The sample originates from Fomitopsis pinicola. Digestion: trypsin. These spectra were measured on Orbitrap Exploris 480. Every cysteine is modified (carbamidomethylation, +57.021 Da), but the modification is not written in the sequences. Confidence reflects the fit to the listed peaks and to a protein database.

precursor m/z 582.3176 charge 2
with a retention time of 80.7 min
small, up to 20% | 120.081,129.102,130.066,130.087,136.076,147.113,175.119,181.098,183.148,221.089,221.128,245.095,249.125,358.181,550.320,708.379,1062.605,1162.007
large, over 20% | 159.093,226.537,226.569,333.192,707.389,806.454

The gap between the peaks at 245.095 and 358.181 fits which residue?
The interval measures 113.086 and matches leucine or isoleucine (L/I), residue mass 113.084.

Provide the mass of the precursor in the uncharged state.
1162.621 Da. Working: subtract the proton mass 1.00728 from the m/z, then multiply by 2.

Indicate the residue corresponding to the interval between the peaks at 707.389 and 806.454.
The gap is 99.065, which matches valine (V), residue mass 99.068.

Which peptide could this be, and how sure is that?
M[+15.9949]PLVGFGLWK (confidence 99%)

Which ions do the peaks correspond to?
imm. F 120.081, y1-H2O+ 129.102, y1-NH3+ 130.087, y1+ 147.113, imm. W 159.093, b2-CH4SO+ 181.098, b2+ 245.095, y2+ 333.192, b3+ 358.181, precursor-CH4SO++ 550.320, y6+ 707.389, y7+ 806.454

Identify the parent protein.
NADP-dependent oxidoreductase domain-containing protein (FOMPIDRAFT_1023202, S8FJB3, Fomitopsis schrenkii), residues 16 to 25.

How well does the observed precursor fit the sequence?
With a calculated m/z of 582.3177, the error comes to -0.2 ppm.

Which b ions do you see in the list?
b2 and b3.